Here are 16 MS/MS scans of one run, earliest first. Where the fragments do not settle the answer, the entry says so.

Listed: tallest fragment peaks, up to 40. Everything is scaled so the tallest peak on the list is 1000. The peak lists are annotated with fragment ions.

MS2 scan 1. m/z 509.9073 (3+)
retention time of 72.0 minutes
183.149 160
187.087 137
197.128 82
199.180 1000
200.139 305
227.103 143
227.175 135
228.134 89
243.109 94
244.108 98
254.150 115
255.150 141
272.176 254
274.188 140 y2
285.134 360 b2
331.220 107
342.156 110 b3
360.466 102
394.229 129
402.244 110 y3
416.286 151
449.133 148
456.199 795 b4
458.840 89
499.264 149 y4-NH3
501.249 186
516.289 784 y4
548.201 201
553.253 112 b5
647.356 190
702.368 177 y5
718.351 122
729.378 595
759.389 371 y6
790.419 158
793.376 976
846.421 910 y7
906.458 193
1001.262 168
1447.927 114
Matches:
  FHGNPESGWNQVR | 0.99
Monoisotopic mass: 1526.7015 Da
Source protein: Uncharacterized protein (CT1305, Q8KCV5)
Location: 449-461
Residues the ladder does not order: F1-H2, V12-R13

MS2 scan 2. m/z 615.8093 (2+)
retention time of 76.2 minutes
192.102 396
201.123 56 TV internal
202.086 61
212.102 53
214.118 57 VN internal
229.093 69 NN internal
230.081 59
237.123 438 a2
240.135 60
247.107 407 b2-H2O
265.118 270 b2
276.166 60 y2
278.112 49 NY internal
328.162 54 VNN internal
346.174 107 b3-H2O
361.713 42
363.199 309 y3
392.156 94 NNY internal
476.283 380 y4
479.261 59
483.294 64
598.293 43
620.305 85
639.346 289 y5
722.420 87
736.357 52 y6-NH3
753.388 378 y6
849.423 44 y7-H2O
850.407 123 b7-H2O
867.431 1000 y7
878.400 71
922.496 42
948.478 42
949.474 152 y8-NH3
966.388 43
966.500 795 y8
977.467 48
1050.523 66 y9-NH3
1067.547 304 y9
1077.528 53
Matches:
  YTVNNYISTR | 0.99
Monoisotopic mass: 1229.6041 Da
Source protein: Uncharacterized protein (CT0213, Q8KFV7)
Location: 107-116
Residues the ladder does not order: T9-R10

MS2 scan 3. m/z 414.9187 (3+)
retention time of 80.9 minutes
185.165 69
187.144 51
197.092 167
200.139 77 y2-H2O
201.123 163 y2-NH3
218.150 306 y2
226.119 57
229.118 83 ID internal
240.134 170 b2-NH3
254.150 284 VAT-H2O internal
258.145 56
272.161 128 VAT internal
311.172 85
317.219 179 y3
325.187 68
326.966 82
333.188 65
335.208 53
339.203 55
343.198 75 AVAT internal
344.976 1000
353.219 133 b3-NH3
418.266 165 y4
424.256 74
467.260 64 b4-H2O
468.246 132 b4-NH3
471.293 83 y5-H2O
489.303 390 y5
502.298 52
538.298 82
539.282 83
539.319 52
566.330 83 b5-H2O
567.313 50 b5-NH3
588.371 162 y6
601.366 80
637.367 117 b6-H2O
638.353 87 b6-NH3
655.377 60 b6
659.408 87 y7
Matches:
  QKIDVAVATVAK | 0.99
Monoisotopic mass: 1241.7343 Da
Source protein: Outer membrane protein OmpH (ompH, Q8KFR8)
Location: 139-150
Residues the ladder does not order: Q1-V5, A11-K12

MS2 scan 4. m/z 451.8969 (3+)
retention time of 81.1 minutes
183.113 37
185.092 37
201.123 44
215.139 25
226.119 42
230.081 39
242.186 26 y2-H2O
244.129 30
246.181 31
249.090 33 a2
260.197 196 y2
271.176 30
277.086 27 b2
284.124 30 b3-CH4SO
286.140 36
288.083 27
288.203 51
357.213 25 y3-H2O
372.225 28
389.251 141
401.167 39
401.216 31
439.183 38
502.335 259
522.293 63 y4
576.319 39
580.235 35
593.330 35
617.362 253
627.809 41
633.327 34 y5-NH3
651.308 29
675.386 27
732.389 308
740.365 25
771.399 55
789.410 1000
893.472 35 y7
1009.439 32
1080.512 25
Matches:
  M[Oxidation]EAIDKQFDLK | 0.90
Monoisotopic mass: 1352.6646 Da
Source protein: DNA-directed RNA polymerase subunit beta (rpoB, Q8KG15)
Location: 942-952
Residues the ladder does not order: M1-E2, A3-I4, D5-Q7, F8-D9, L10-K11
Probably mixed in: LGDDLTIR/2 at m/z 451.75, with 286.140 = b3 | 288.203 = y2 | 389.251 = y3 | 401.167 = b4 | 502.335 = y4 | 617.362 = y5 | 732.389 = y6 | 789.410 = y7

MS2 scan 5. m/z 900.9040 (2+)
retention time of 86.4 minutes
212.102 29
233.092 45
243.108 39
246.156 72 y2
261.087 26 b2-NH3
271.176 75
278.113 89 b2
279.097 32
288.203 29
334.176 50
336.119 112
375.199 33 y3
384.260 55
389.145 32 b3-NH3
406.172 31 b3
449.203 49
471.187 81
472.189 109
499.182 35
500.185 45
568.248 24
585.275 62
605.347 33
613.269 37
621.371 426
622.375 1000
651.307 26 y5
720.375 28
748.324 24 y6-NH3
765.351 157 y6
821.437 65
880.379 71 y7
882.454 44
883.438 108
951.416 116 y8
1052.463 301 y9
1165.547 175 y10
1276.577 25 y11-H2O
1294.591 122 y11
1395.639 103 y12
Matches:
  YNQTEITADNFEEAR | 0.99
Monoisotopic mass: 1799.7962 Da
Source protein: ATP-dependent zinc metalloprotease FtsH (ftsH-2, Q8KFM5)
Location: 432-446
Residues the ladder does not order: Y1-N2, F11-E12, A14-R15

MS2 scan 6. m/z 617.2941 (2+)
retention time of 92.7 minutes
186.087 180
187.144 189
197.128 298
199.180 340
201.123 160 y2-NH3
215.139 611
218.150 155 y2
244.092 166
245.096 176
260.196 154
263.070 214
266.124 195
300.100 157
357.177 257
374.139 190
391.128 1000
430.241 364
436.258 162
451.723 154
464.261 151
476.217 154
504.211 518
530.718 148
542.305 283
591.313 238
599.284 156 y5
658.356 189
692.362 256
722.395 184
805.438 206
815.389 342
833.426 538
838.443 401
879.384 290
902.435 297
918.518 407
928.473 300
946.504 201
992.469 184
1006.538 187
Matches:
  YDTAIAAYM[Oxidation]AK | 0.60

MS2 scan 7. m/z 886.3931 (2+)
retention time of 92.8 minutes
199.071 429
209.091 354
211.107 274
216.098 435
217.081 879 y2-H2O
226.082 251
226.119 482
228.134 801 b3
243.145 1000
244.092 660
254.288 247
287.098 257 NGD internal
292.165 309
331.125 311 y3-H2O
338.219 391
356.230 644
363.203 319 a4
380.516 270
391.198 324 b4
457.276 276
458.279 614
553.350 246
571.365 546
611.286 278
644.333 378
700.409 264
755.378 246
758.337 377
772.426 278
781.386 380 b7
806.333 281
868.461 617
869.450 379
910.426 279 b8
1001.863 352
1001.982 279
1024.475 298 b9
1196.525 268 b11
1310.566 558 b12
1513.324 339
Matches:
  GLGYKFDENGDNLNES | 0.90
Monoisotopic mass: 1770.7697 Da
Source protein: DNA-binding response regulator (CT0656, Q8KEN1)
Location: 221-236
Residues the ladder does not order: G1-G3, K5-D7, G10-D11, L13-S16

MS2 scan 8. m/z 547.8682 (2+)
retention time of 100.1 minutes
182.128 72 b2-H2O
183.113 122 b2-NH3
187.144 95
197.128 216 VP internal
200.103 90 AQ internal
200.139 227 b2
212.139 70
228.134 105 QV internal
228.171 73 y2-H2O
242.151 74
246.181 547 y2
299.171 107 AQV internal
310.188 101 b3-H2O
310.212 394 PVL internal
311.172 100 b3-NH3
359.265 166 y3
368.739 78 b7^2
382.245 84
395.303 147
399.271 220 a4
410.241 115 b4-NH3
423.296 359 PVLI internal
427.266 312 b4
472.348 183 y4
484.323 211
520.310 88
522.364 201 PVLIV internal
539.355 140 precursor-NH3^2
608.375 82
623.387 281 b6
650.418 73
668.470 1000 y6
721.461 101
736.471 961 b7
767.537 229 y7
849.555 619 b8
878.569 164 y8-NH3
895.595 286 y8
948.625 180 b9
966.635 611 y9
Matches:
  KAQVPVLIVK | 0.99
Monoisotopic mass: 1093.7223 Da
Source protein: Universal stress protein family (CT0797, Q8KE92)
Location: 133-142
Residues the ladder does not order: P5-V6

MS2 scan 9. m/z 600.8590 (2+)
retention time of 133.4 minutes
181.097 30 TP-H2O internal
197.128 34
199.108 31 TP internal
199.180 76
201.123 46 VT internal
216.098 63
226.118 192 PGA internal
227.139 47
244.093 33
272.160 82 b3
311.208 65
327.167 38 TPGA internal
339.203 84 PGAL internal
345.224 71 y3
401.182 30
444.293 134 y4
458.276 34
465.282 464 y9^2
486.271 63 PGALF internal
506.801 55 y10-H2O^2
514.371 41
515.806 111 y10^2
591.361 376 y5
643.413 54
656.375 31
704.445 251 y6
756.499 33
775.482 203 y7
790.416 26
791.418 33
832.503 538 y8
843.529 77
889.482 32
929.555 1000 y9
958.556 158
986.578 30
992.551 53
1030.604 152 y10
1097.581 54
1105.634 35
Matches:
  AVTPGALFVAVR | 0.99
Monoisotopic mass: 1199.7026 Da
Source protein: UDP-N-acetylmuramoyl-L-alanyl-D-glutamate--2,6-diaminopimelate ligase (murE, Q8KGC9)
Location: 45-56
Residues the ladder does not order: A1-V2, A10-R12
Probably mixed in: NEDSLELLLR/2 at m/z 601.33, with 244.093 = b2 | 514.371 = y4 | 643.413 = y5 | 756.499 = y6 | 843.529 = y7 | 958.556 = y8

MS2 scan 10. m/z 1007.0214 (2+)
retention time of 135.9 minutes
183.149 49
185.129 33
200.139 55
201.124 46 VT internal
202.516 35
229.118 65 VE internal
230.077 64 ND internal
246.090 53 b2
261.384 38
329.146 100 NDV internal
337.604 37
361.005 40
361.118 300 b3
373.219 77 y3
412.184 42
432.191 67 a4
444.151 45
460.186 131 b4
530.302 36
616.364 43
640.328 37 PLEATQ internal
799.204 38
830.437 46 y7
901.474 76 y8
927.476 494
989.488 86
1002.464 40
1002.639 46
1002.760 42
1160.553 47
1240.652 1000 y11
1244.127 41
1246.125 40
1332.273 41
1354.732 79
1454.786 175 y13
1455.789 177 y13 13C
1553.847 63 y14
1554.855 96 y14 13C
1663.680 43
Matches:
  MNDVVTIPLEATQVEPTR | 0.90
Monoisotopic mass: 2012.0248 Da
Source protein: D-alanyl-D-alanine carboxypeptidase (dacA, Q8KCZ2)
Location: 88-105
Residues the ladder does not order: M1-N2, T6-I7, P8-E10, T12-E15, P16-R18

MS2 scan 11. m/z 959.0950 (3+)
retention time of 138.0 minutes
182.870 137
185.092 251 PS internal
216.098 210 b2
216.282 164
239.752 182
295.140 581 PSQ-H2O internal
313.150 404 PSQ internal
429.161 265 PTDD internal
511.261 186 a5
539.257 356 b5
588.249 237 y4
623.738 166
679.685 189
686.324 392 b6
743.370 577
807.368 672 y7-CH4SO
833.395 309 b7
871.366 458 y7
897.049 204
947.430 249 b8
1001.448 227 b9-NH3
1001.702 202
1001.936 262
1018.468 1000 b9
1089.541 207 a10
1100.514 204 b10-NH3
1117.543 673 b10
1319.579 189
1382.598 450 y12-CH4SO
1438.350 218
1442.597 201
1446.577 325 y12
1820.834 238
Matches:
  NTVSHFFNAVPSQPTDDFPADM[Oxidation]M[Oxidation]FK | 0.90
Monoisotopic mass: 2874.2629 Da
Source protein: Protoporphyrinogen oxidase, putative (CT1898, Q8KB91)
Location: 143-167
Residues the ladder does not order: N1-T2, V3-H5, P11-Q13, P14-F18, P19-D21, M22-K25

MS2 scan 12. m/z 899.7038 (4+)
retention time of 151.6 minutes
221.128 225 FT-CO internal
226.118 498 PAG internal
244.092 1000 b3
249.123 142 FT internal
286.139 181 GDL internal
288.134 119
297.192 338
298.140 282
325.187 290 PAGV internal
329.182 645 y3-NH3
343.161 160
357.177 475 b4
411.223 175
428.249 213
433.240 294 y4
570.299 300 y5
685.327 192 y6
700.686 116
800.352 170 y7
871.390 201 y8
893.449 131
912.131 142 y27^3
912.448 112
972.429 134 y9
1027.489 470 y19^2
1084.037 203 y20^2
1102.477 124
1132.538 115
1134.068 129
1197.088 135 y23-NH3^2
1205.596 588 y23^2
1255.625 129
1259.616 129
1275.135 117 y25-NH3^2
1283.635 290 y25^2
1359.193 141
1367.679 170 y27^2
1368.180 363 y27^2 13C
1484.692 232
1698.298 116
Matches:
  AGDLVFTGTPAGVGSVLPGDRLDVSLETADDHSQAK | 0.90
Monoisotopic mass: 3594.7802 Da
Source protein: Fumarylacetoacetate hydrolase family protein (CT1043, Q8KDK4)
Location: 192-227
Residues the ladder does not order: A1-D3, V5-T9, P10-A11, G12-V13, G14-V16, P18-E27, S33-K36

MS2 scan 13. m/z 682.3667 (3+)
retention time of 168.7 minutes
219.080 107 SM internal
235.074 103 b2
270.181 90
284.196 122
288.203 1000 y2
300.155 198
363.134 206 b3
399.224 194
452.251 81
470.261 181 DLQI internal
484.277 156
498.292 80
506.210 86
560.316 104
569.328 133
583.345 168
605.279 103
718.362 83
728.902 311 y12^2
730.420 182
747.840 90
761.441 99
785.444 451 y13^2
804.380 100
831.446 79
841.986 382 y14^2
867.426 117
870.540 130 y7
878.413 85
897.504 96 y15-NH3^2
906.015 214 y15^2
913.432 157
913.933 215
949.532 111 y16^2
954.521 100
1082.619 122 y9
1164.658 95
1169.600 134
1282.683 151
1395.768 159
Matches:
  M[Oxidation]SQLLSMRPDLQILDIR | 0.99
Monoisotopic mass: 2044.0809 Da
Source protein: Porphobilinogen deaminase (hemC, Q8KCJ4)
Location: 132-148
Residues the ladder does not order: S6-R8, P9-D10, L11-D15, I16-R17
Probably mixed in: FADKYELPFTLLVDDEK/3 at m/z 681.68, with 506.210 = y4 | 605.279 = y5 | 718.362 = y6 | 831.446 = y7 | 867.426 = b7

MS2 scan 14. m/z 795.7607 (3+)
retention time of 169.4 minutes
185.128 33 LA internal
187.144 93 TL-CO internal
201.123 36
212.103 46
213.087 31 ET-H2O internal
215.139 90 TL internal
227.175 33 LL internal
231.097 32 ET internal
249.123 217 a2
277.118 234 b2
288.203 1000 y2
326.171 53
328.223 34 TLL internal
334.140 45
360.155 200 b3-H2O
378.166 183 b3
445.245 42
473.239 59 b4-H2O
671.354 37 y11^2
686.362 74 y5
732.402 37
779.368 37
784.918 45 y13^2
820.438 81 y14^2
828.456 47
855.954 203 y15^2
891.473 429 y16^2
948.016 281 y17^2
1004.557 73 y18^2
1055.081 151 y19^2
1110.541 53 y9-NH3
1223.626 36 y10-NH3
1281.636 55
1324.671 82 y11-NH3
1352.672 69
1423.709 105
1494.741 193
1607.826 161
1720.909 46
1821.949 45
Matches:
  FETLLAAANITINGNRPWDIR | 0.99
Monoisotopic mass: 2384.2601 Da
Source protein: Cyclopropane-fatty-acyl-phospholipid synthase (cfa1, Q4W549)
Location: 10-30
Residues the ladder does not order: F1-E2, N9-I10, T11-R16, P17-D19, I20-R21

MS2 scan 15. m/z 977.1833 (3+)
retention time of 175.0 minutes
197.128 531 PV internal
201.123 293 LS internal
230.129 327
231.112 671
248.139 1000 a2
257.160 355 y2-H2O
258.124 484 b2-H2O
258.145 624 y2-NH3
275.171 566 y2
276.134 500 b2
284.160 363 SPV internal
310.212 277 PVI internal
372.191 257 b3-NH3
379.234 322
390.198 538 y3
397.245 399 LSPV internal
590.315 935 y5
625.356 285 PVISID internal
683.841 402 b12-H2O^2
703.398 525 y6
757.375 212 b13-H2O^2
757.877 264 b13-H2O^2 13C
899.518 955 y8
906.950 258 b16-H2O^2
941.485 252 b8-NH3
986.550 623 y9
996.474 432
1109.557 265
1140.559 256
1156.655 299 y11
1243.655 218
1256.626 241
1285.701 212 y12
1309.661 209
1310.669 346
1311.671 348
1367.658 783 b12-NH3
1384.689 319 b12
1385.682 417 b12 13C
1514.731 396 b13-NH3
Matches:
  QFIGNIERPDVDFIEGLSPVISIDQK | 0.90
Monoisotopic mass: 2928.5233 Da
Source protein: UvrABC system protein A (uvrA1, Q8KBU3)
Location: 65-90
Residues the ladder does not order: Q1-F2, I3-D12, F13-I14, G16-L17, P19-V20, S22-I23, Q25-K26

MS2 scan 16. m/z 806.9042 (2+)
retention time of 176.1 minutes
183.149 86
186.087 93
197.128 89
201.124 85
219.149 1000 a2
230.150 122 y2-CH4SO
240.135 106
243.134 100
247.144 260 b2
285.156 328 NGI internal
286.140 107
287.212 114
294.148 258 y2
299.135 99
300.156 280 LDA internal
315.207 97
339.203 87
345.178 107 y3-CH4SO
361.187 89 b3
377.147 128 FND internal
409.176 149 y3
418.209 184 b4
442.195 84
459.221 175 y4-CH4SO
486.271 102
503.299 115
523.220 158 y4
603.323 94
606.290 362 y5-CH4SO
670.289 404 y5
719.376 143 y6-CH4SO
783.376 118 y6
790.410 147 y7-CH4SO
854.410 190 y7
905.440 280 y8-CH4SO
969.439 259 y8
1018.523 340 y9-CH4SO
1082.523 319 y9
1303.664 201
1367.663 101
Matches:
  FVNGILDAIFNDM[Oxidation]K | 0.99
Monoisotopic mass: 1611.7967 Da
Source protein: Transcription antitermination protein NusB (nusB, Q8KBS4)
Location: 124-137
Residues the ladder does not order: F1-V2, M13-K14

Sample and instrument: Species sampled: Chlorobaculum tepidum TLS. Recorded for this sample: material: whole cell lysate; time: 20 hours post incubation. Protease used: trypsin. Precursor fragmentation: HCD.